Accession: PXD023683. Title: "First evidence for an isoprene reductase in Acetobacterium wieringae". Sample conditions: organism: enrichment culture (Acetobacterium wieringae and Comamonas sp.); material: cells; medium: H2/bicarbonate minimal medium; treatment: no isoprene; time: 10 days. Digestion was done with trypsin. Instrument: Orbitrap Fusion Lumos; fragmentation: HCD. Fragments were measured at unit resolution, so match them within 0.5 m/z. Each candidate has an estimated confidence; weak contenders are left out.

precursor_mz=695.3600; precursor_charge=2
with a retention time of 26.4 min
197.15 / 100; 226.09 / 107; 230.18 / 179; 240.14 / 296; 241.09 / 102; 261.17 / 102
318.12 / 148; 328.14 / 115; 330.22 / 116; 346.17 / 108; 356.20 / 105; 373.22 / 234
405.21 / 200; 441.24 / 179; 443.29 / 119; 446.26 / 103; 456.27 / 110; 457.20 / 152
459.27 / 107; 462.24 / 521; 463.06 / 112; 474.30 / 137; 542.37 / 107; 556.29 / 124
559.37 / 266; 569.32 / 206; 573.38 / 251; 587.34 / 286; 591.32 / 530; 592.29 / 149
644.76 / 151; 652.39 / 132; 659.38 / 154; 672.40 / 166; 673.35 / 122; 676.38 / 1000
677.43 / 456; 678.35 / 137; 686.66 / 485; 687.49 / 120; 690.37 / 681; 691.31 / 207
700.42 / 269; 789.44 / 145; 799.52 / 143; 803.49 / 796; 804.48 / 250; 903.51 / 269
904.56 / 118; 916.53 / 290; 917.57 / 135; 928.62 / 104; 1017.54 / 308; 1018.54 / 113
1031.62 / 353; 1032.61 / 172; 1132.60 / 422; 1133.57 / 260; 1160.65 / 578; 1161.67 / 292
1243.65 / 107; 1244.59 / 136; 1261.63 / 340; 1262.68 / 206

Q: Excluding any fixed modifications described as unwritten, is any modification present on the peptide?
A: No modification to report.

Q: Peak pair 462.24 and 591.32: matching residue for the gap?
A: Difference 129.08, in line with glutamate (E) (residue mass 129.04).

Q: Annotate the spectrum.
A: {"y2+": 261.17, "y3+": 318.12, "y4+": 405.21, "y5+": 462.24, "y6+": 591.32, "y7+": 690.37, "y8+": 803.49, "y9+": 916.53, "y10+": 1017.54, "y11+": 1132.60, "y12+": 1261.63, "b3+": 373.22, "b4+": 474.30, "b5+": 587.34, "b6+": 700.42, "b7+": 799.52, "b8+": 928.62, "b12+": 1243.65, "y12-NH3+": 1244.59, "b2-H2O+": 240.14, "b3-NH3+": 356.20, "b4-H2O+": 456.27, "b4-NH3+": 457.20, "b5-H2O+": 569.32, "a2+": 230.18, "a4+": 446.26, "a5+": 559.37, "y7-H2O+ or a6+": 672.40, "prec-H2O++": 686.66, "y5+ 13C": 463.06, "y6+ 13C": 592.29, "y7+ 13C": 691.31, "y8+ 13C": 804.48, "y9+ 13C": 917.57, "y10+ 13C": 1018.54, "y11+ 13C": 1133.57, "y12+ 13C": 1262.68}

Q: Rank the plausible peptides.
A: KEDTIIVEGSGNK
Probability: 90%

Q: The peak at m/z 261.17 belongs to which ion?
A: It is y2+ at m/z 261.17: the last 2 residues (NK), charge 1+.

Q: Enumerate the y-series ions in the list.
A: y2, y3, y4, y5, y6, y7, y8, y9, y10, y11 and y12.